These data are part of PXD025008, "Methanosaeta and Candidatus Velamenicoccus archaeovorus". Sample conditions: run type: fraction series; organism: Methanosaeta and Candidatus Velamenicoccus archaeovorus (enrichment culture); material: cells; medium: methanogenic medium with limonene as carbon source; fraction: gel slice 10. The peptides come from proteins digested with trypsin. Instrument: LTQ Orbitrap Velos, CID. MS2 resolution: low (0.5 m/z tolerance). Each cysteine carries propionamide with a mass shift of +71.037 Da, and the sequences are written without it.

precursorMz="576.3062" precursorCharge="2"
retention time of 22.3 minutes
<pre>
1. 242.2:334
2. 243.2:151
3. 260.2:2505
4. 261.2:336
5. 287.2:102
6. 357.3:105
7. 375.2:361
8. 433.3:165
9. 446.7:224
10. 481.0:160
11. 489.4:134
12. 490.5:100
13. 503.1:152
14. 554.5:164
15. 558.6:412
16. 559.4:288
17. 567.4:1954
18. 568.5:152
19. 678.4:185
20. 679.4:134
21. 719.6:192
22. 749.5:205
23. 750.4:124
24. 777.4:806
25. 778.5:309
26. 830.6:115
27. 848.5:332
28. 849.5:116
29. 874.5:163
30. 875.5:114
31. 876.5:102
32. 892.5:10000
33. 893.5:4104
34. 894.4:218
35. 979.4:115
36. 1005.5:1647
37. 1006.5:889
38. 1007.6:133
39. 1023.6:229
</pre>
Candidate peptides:
* FRETSGVDLK - very strong, 99%
Chemical formula: C50H82N14O17; Precursor mass error: -0.3 ppm; Matched intensity: 85%; Bonds covered: 4 of 9; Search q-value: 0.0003; Order taken from the database: F1-R2, E3-V7
Peak assignments: 242.2 [y2-H2O], 260.2 [y2], 375.2 [y3], 446.7 [b8^2], 567.4 [precursor-H2O^2], 749.5 [a7], 777.4 [b7], 778.5 [b7 iso1], 848.5 [y8], 849.5 [y8 iso1], 892.5 [b8], 893.5 [b8 iso1], 1005.5 [b9], 1006.5 [b9 iso1]